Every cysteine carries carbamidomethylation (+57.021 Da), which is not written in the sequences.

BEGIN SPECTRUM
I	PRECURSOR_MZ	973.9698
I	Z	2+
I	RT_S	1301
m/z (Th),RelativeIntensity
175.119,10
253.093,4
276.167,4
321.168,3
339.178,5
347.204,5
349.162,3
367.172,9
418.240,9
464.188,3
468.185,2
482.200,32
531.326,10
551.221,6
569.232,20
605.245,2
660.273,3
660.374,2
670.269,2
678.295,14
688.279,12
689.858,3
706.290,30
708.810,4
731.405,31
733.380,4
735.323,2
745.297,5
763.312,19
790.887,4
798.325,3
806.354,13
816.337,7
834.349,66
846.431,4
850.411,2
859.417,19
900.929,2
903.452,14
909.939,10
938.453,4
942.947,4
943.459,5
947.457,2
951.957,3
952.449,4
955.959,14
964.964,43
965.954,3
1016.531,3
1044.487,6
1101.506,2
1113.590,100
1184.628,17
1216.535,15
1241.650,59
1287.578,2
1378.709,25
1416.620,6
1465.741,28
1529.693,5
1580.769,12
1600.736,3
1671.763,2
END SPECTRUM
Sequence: AGTHDSHGAPLGDAEIAATR 0.99
PTMs: none
Precursor error: +0.4 ppm
Share of listed intensity explained: 94%
Bonds covered: 19 of 19
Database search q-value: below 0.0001
Protein's organism: Photorhabdus laumondii
Order taken from the database: none
Marked peaks: [(175.12, "y1"), (253.09, "internal-HD"), (276.17, "y2"), (339.18, "a4"), (347.20, "y3"), (349.16, "b4-H2O"), (367.17, "b4"), (418.24, "y4"), (464.19, "b5-H2O"), (482.20, "b5"), (531.33, "y5"), (551.22, "b6-H2O"), (569.23, "b6"), (660.37, "y6"), (678.30, "a7"), (688.28, "b7-H2O"), (689.86, "y14++"), (706.29, "b7"), (708.81, "b15++"), (731.41, "y7"), (733.38, "y15++"), (735.32, "a8"), (745.30, "b8-H2O"), (763.31, "b8"), (790.89, "y16++"), (806.35, "a9"), (816.34, "b9-H2O"), (834.35, "b9"), (846.43, "y8"), (850.41, "y17-H2O++"), (859.42, "y17++"), (900.93, "y18-H2O++"), (903.45, "y9"), (909.94, "y18++"), (938.45, "y19++"), (964.96, "prec-H2O++"), (1016.53, "y10"), (1044.49, "b11"), (1101.51, "b12"), (1113.59, "y11"), (1184.63, "y12"), (1216.54, "b13"), (1241.65, "y13"), (1287.58, "b14"), (1378.71, "y14"), (1416.62, "b15"), (1465.74, "y15"), (1529.69, "b16"), (1580.77, "y16"), (1600.74, "b17"), (1671.76, "b18")]

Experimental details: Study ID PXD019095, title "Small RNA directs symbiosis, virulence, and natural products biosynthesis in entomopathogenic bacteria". The sample originates from Photorhabdus laumondii. The enzyme used for digestion was trypsin. The measurements were made on Q Exactive.